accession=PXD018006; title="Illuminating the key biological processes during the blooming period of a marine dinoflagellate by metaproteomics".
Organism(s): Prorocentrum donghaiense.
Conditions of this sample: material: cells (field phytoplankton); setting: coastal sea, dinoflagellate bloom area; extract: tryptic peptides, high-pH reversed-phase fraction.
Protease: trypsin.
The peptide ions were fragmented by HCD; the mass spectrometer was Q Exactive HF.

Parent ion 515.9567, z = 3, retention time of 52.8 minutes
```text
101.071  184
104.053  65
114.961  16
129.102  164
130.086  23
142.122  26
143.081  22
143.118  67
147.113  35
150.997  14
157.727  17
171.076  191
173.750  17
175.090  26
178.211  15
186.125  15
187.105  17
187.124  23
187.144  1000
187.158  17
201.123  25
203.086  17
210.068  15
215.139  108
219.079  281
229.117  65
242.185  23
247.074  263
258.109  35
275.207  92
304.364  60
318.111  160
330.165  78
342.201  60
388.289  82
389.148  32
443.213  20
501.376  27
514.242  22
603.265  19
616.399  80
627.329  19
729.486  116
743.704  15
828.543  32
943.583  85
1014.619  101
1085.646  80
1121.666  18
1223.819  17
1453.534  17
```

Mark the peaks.
- y1 +K, 147.113
- y2 +K, 275.207
- y3 +L, 388.289
- y4 +I, 501.376
- y5 +D, 616.399
- y6 +L, 729.486
- y8 +DV, 943.583
- y9 +A, 1014.619
- y10 +A, 1085.646
- b2 +TL, 215.139
- b3 +D, 330.165
- y1-H2O, 129.102
- y1-NH3, 130.086
- a2, 187.144
- AA internal, 143.081
- MA-CO internal, 175.090
- LD-CO internal, 201.123
- MA internal, 203.086
- DM-CO internal, 219.079
- LD internal, 229.117
- LK internal, 242.185
- DM internal, 247.074
- AAD internal, 258.109
- DMA internal, 318.111
- LDI internal, 342.201
- DMAA internal, 389.148
- DVLD internal, 443.213
- imm(M), 104.053

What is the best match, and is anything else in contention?
TLDMAADVLDILKK (0.99)